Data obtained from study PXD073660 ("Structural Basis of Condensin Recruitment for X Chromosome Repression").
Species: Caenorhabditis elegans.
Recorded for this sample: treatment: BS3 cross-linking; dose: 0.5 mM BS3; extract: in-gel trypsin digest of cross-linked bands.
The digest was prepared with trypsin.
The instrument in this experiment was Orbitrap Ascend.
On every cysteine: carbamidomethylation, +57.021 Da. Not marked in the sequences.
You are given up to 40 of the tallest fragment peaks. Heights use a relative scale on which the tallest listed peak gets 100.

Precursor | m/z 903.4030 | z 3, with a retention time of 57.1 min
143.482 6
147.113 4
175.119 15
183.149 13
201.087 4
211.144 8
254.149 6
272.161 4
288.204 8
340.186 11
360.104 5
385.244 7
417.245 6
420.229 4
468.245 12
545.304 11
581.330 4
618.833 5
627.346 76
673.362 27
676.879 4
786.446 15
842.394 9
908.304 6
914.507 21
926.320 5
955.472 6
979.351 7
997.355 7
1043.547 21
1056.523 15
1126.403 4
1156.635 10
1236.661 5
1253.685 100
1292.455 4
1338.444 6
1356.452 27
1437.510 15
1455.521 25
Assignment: M[Dioxidation]WSGEDSTAEDDVPLEQIQQEIR
Assignment confidence: toss-up
Next best: MW[Dioxidation]SGEDSTAEDDVPLEQIQQEIR (long shot)
Too few site-determining ions to place the modification firmly.
Source protein: Condensin complex subunit dpy-26 (dpy-26, G5EGE9); Location: 610-632; Protein's organism: Caenorhabditis elegans; Neutral mass: 2707.187 Da
Assigned peaks, assuming the first: y(10) at 1253.685, y(10)^2 at 627.346, b(12) at 1356.452, y(5) at 673.362, b(13) at 1455.521, y(8) at 1043.547, y(7) at 914.507, b(13)-18 at 1437.510, y(6) at 786.446, y(1) at 175.119, internal PL-28 at 183.149, internal PLEQ at 468.245, y(4) at 545.304, internal PLE at 340.186, y(9) at 1156.635, y(2) at 288.204, internal PL at 211.144, b(9) at 997.355, b(9)-18 at 979.351, y(3) at 417.245, b(8)-18 at 908.304, b(12)-18 at 1338.444, b(8) at 926.320, internal EDD at 360.104, y(10)-17 at 1236.661, y(10)-17^2 at 618.833, internal PLEQI at 581.330, b(10) at 1126.403, y(11)^2 at 676.879, internal AE at 201.087